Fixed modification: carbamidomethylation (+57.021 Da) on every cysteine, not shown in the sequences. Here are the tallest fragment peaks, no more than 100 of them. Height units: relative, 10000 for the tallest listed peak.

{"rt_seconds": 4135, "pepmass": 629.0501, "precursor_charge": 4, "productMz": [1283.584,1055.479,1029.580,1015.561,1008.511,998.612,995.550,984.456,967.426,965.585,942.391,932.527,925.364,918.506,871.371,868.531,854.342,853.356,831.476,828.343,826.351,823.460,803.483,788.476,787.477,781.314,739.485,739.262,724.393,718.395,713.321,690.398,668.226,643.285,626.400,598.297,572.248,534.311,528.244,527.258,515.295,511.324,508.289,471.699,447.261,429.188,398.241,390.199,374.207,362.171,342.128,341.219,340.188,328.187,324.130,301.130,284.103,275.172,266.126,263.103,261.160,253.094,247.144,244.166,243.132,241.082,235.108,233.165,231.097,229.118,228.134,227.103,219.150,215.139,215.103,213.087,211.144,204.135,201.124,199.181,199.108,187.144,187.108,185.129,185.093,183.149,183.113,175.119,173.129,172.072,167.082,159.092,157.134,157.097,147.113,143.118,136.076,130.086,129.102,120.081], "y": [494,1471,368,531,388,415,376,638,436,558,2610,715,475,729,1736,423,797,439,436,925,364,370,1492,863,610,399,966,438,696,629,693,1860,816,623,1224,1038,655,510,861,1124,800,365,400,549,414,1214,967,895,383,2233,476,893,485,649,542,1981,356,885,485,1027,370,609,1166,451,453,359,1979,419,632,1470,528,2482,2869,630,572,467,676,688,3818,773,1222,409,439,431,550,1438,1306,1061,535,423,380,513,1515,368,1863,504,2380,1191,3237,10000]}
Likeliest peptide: YHQE(+14.02)ANGGIFVDIINDDAHDAGK (confidence 0.90)
Modifications: methylation on E4
From protein: Tyrosine phenol-lyase (tpl, Q73NN4)
Order not fixed by the main ion series: Y1-H2, N6-G8, F10-V11, D12-I13
Fragment annotation: Imm-F 120.081, y1-H2O+ 129.102, y1-NH3+ 130.086, Imm-Y 136.076, y1+ 147.113, y2-NH3+ 187.108, y2+ 204.135, internal GGI 228.134, y3+ 275.172, b2+ 301.130, internal DAH 324.130, internal VDI 328.187, internal IIN 341.219, internal FVD 362.171, y4+ 390.199, b3+ 429.188, y9++ 471.699, y5+ 527.258, y10++ 528.244, b4+ 572.248, y6+ 598.297, b5+ 643.285, y7+ 713.321, y8+ 828.343, b8-H2O+ 853.356, b8-NH3+ 854.342, b8+ 871.371, y9-NH3+ 925.364, y9+ 942.391, b9-NH3+ 967.426, b9+ 984.456, y10+ 1055.479, y12+ 1283.584

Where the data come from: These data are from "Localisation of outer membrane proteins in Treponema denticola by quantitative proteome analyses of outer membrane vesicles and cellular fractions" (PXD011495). Material from Treponema denticola ATCC 35405 was analysed. Recorded for this sample: strain: ATCC 35405. The digestion used trypsin. The peptide ions were fragmented by HCD; the mass spectrometer was Q Exactive.